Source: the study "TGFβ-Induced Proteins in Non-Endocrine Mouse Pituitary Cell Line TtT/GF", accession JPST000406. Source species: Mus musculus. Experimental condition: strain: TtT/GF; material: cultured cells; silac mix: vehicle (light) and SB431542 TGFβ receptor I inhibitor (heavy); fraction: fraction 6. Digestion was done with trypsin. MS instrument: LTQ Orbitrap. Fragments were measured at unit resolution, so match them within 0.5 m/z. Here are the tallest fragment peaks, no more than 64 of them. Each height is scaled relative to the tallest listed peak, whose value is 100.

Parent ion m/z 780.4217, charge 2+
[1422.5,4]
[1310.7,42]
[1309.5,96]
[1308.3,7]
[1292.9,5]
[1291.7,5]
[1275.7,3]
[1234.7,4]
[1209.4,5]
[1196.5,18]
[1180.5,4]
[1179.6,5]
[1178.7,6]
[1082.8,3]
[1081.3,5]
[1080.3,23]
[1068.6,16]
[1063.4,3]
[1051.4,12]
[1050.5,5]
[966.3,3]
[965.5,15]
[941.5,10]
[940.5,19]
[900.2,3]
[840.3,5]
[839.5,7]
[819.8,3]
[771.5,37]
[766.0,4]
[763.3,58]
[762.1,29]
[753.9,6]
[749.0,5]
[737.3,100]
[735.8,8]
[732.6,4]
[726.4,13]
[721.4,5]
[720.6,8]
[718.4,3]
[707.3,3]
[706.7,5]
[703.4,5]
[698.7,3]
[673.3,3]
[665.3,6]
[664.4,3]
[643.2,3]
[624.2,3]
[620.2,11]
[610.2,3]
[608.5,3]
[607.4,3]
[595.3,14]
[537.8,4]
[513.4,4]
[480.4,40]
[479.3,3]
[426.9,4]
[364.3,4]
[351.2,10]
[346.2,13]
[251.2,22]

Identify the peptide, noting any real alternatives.
#1 HILQQTLMDEGLR(+6) (99%)

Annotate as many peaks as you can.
[(251.2, "b2+"), (346.2, "b3-H2O+"), (351.2, "y3+"), (364.3, "b3+"), (480.4, "y4+"), (595.3, "y5+"), (620.2, "b5+"), (703.4, "b6-H2O+"), (726.4, "y6+"), (771.5, "precursor-H2O++"), (839.5, "y7+"), (840.3, "y7+ M+1"), (940.5, "y8+"), (941.5, "y8+ M+1"), (965.5, "b8+"), (966.3, "b8+ M+1"), (1050.5, "y9-H2O+"), (1051.4, "y9-NH3+"), (1063.4, "b9-NH3+"), (1068.6, "y9+"), (1080.3, "b9+"), (1081.3, "b9+ M+1"), (1196.5, "y10+"), (1291.7, "y11-H2O+"), (1309.5, "y11+"), (1310.7, "y11+ M+1")]

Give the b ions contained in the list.
b2, b3, b5, b8 and b9.

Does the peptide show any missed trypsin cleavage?
None.

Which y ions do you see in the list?
y3, y4, y5, y6, y7, y8, y9, y10 and y11.

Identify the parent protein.
NGFI-A-binding protein 2 (Nab2, Q61127), residues 453 to 465.